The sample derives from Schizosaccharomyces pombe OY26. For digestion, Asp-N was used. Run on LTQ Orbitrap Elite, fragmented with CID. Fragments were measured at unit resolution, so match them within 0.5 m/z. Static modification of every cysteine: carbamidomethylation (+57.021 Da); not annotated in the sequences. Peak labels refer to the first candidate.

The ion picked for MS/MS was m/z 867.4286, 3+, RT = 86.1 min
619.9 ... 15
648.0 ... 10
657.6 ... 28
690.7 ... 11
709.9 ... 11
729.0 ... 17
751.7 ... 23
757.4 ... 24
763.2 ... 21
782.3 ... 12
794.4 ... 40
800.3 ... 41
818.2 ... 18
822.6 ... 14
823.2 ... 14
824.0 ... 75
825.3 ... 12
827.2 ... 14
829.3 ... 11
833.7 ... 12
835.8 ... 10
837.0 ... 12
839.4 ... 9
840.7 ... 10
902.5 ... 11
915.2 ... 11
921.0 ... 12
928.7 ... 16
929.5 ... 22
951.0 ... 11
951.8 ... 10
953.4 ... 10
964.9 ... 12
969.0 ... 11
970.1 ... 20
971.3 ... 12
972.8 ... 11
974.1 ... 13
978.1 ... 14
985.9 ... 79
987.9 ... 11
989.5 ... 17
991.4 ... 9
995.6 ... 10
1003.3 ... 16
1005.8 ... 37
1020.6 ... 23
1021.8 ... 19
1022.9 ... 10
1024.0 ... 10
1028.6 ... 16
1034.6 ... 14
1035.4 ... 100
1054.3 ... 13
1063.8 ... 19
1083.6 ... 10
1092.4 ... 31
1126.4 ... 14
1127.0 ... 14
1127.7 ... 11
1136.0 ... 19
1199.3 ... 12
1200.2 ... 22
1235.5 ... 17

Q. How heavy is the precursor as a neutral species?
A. Multiplying (m/z − 1.00728) by 3 gives a neutral mass of 2599.264 Da.

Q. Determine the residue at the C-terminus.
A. Leucine or isoleucine (L/I)

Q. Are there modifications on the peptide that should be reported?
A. Negative.

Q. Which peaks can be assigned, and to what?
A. 794.4 [y14(2+)], 1035.4 [b17(2+)], 1063.8 [b18(2+)], 1092.4 [b19(2+)], 824.0 [b22(3+)], 800.3 [y21(3+) or b21(3+)], 985.9 [y17(2+) or b16(2+)]

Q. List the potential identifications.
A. {"DSLGEERRAWPHQMYLVGGSQAL": 0.99}

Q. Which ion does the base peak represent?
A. The identity of the m/z 1035.4 peak is b17(2+): the first 17 residues (DSLGEERRAWPHQMYLV), charge 2+.

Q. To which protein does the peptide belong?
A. Ribosome assembly protein rrb1 (rrb1, Q9P783), residues 114 to 136.

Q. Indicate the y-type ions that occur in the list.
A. y14.

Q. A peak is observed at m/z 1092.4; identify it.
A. Peak at m/z 1092.4, assigned b19(2+): the first 19 residues (DSLGEERRAWPHQMYLVGG), charge 2+.